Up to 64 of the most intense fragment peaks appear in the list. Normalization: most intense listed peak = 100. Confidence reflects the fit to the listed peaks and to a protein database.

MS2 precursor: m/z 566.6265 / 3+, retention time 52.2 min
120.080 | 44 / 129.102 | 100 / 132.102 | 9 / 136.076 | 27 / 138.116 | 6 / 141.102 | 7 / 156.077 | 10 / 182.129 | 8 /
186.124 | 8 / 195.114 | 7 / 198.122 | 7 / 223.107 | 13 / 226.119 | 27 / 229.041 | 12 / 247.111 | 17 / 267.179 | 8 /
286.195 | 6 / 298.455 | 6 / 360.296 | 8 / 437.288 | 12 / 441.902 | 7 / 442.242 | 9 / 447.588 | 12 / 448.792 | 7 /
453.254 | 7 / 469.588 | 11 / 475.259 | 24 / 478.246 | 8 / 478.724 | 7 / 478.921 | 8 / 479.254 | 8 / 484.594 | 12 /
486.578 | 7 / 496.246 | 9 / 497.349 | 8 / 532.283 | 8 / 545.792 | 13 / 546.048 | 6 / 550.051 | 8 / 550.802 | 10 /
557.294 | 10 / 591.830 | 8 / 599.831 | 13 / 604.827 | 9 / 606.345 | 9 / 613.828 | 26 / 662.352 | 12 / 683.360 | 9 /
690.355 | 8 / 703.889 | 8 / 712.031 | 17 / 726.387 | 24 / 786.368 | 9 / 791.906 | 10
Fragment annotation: 247.111 [y2], 186.124 [b2], 497.349 [b5], 613.828 [b11^2], 662.352 [b12^2], 726.387 [b13^2], 791.906 [b14^2], 267.179 [b3-H2O], 604.827 [b11-H2O^2], 120.080 [immonium F]
Likeliest peptide: KGVIVDKDFSHPQMP (confidence 90%)
Modifications: none
Monoisotopic mass: 1696.8607 Da
Precursor error: -1.8 ppm
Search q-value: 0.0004
Taxon: Homo sapiens
Observed mass: 1696.858 Da
Residues whose order the peaks leave open: K1-G2, V3-V5, D6-H11

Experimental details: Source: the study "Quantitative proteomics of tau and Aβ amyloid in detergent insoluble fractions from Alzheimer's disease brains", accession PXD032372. The sample derives from Homo sapiens. The sample: material: frontal cortex; clinical group: Alzheimer's disease. Proteins were subjected to digestion with Lys-N. Instrument used: Orbitrap Eclipse. Fragmentation used: HCD.